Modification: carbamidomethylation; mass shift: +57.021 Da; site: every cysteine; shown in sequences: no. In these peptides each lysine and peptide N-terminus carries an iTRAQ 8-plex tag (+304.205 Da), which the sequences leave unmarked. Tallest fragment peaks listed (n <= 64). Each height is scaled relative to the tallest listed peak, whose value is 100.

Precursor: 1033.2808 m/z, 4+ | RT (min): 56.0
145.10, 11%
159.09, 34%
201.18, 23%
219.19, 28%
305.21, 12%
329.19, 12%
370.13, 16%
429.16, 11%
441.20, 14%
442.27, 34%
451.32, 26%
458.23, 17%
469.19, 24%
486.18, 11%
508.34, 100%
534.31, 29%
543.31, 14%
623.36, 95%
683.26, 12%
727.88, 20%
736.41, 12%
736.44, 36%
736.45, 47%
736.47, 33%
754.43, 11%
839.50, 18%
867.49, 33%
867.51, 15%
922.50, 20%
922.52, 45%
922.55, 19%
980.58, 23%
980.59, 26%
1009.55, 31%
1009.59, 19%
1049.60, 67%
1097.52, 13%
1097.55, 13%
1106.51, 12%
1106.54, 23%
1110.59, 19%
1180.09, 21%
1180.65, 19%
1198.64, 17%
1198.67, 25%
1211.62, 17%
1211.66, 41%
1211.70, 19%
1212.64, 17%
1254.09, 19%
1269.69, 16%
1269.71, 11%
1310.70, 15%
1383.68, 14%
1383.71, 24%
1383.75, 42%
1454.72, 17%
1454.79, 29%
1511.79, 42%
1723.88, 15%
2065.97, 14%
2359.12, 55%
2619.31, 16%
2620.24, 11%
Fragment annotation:
m/z 159.09: Imm-W
m/z 305.21: cleaved tag
m/z 442.27: b1
m/z 451.32: y1
m/z 508.34: y2
m/z 534.31: b8(2+)
m/z 543.31: b2
m/z 623.36: y3
m/z 727.88: b12(2+)
m/z 736.41: b5-18
m/z 736.45: y4
m/z 754.43: b5
m/z 839.50: a6
m/z 867.49: b6
m/z 922.52: y5
m/z 980.58: b7
m/z 1009.55: y6
m/z 1049.60: b8-18
m/z 1097.52: b20-17(2+)
m/z 1110.59: y7
m/z 1180.65: b9-18
m/z 1198.67: b9
m/z 1211.66: y8
m/z 1269.69: b10
m/z 1310.70: y9
m/z 1383.75: b11
m/z 1454.79: b12
m/z 1511.79: b13
m/z 1723.88: b15
m/z 2065.97: b19-17
m/z 2619.31: y21
Possible sequences: {"HTGPGLLSMANAGPDTNGSQFFITTVTTSWLDGK": "99%"}
Mass error: -2.4 ppm | Backbone bonds with an ion: 21 of 33 | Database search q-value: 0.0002 | From protein: Peptidyl-prolyl cis-trans isomerase (Ahy_A01g004413, A0A445EW07) | Position in protein: 127-160 | Species: Arachis hypogaea | Measured neutral mass: 4129.094 Da | Order taken from the database: G3-G5, P14-D15, T16-T25

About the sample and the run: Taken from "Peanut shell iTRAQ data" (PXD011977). The sample was taken from Arachis hypogaea. The sample: run type: fraction series; material: shell; extract: high-pH reversed-phase peptide fraction; itraq channels: mixed treatment conditions. Digest: trypsin. The instrument in this experiment was TripleTOF 5600.